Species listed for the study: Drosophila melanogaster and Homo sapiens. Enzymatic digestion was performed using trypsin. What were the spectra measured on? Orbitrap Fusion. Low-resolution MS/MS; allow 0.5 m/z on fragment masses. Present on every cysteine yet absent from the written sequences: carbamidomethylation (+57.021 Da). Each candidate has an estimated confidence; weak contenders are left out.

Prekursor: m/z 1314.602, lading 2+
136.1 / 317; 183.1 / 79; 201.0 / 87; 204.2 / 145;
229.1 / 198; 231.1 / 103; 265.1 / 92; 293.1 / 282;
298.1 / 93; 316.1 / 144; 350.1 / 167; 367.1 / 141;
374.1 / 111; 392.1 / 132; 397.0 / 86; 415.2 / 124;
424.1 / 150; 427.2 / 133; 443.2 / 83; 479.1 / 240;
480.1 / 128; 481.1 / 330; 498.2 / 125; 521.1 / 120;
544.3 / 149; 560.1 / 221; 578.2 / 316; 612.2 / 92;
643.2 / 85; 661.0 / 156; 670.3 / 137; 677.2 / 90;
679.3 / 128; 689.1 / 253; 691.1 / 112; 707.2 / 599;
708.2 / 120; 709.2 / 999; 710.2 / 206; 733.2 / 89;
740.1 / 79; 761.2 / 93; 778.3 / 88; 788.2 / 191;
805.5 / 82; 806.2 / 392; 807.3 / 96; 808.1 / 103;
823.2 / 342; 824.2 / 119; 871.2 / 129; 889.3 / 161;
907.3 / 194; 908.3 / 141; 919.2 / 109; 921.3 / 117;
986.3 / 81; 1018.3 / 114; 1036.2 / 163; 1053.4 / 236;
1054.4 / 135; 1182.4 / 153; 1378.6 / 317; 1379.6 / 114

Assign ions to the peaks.
* 204.2 = y2
* 367.1 = y3
* 424.1 = y4
* 481.1 = y5
* 612.2 = y6
* 709.2 = y7
* 823.2 = y8
* 1053.4 = y10
* 1182.4 = y11
* 1378.6 = y13
* 740.1 = y14 2+
* 229.1 = b2
* 392.1 = b3
* 521.1 = b4
* 578.2 = b5
* 707.2 = b6
* 806.2 = b7
* 907.3 = b8
* 1036.2 = b9
* 350.1 = y3-NH3
* 374.1 = b3-H2O
* 560.1 = b5-H2O
* 689.1 = b6-H2O
* 788.2 = b7-H2O
* 889.3 = b8-H2O
* 1018.3 = b9-H2O
* 201.0 = a2
* 778.3 = a7
* 136.1 = Y immonium
* 708.2 = b6 isotope
* 710.2 = y7 isotope
* 807.3 = b7 isotope
* 824.2 = y8 isotope
* 908.3 = b8 isotope
* 1054.4 = y10 isotope
* 1379.6 = y13 isotope

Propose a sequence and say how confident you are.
{"EVYEGEVTELTPVETENPMGGYGK": "confident"}

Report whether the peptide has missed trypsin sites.
None present.